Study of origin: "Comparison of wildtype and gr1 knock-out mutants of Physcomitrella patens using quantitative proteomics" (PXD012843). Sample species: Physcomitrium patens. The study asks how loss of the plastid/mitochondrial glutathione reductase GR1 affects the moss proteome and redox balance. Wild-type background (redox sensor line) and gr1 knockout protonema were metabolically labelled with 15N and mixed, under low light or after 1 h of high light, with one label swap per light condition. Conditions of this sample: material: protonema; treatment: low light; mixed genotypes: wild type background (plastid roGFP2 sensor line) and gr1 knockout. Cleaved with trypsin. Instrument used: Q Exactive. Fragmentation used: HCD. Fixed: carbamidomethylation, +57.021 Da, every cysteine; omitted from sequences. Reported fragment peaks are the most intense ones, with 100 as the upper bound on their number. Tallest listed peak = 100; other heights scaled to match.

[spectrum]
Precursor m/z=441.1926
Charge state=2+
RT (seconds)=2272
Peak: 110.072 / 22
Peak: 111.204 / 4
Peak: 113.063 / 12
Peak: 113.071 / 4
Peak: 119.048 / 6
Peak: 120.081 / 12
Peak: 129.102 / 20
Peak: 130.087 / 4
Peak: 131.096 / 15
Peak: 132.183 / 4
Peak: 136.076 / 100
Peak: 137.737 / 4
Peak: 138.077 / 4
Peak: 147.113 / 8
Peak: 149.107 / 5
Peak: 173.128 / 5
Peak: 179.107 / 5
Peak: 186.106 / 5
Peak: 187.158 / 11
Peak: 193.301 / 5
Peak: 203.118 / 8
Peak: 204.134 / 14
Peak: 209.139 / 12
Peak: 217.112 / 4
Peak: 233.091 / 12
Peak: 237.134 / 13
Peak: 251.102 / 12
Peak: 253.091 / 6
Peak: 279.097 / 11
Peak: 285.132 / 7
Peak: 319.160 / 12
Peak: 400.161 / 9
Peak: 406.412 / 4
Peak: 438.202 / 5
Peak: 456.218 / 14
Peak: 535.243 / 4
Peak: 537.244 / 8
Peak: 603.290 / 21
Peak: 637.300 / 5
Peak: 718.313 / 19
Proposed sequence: YDFHDGK
Confidence: firm, 99%
Mods: none
Formula: C40H52N10O13
Protein match: Carbonic anhydrase (LOC112284757, A0A2K1KBP3)
Residues: 279-285
Taxon: Physcomitrium patens
Measured neutral mass: 880.371 Da
Peptide ends: one end was not made by the enzyme
Residues whose order the peaks leave open: none
Fragment annotation: 147.113: y1; 204.134: y2; 319.160: y3; 456.218: y4; 603.290: y5; 718.313: y6; 279.097: b2; 129.102: y1-H2O; 130.087: y1-NH3; 438.202: y4-H2O; 251.102: a2; 253.091: internal HD; 285.132: internal FH; 400.161: internal DFH; 110.072: Imm-H; 120.081: Imm-F; 136.076: Imm-Y